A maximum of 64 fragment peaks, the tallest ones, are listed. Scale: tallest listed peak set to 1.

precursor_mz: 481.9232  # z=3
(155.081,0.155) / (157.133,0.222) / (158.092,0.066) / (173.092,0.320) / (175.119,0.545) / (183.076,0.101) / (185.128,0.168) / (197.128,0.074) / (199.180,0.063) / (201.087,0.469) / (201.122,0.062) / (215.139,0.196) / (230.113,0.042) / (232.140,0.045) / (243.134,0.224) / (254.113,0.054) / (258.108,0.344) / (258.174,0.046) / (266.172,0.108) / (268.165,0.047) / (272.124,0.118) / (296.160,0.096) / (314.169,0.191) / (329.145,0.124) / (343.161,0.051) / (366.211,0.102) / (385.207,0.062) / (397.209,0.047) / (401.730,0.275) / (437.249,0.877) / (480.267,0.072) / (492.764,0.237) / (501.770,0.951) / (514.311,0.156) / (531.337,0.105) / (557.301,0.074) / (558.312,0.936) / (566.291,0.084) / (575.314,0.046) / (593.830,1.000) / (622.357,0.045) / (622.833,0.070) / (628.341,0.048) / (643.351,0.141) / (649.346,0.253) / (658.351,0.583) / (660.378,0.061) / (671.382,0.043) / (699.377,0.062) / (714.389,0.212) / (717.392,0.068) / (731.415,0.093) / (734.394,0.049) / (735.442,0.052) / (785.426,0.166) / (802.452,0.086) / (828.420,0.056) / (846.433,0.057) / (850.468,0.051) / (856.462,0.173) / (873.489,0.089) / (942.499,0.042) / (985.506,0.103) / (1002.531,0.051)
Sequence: GAEALEAAAESIRR
Probability: 99%
Modifications: none
Formula: C59H102N20O22
Precursor error: +0.0 ppm
Share of listed intensity explained: 88%
Cleavages seen: 10 of 13
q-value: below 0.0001
Source protein: Oxidoreductase, short chain dehydrogenase/reductase family (SPO2692, Q5LQ04)
Protein positions: 40-53
Organism: Ruegeria pomeroyi
Measured neutral mass: 1442.748 Da
Order not shown by the fragments: G1-A2, S11-R13
Peak identities: 157.133 is int. AL-CO, 158.092 is y1-NH3, 173.092 is int. AE-CO, 175.119 is y1, 183.076 is int. AE-H2O, 185.128 is int. AL, 201.087 is int. AE, 201.122 is int. SI, 215.139 is int. LE-CO, 230.113 is a3, 243.134 is int. LE, 254.113 is int. AEA-H2O, 258.108 is b3, 266.172 is y4(2+), 272.124 is int. AEA, 296.160 is int. EAL-H2O, 314.169 is int. EAL, 329.145 is b4, 343.161 is int. EAAA, 366.211 is y6(2+), 385.207 is int. AEAL, 401.730 is y7(2+), 437.249 is y8(2+), 492.764 is y9-H2O(2+), 501.770 is y9(2+), 514.311 is y4-NH3, 531.337 is y4, 558.312 is y10(2+), 593.830 is y11(2+), 643.351 is y5-NH3, 649.346 is y12-H2O(2+), 658.351 is y12(2+), 660.378 is y5, 714.389 is y6-NH3, 731.415 is y6, 785.426 is y7-NH3, 802.452 is y7, 856.462 is y8-NH3, 873.489 is y8, 985.506 is y9-NH3, 1002.531 is y9

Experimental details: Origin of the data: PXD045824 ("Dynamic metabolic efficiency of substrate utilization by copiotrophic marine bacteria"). The study covers Alteromonas macleodii and Ruegeria pomeroyi DSS-3. The protease here was trypsin. MS instrument: Orbitrap Fusion.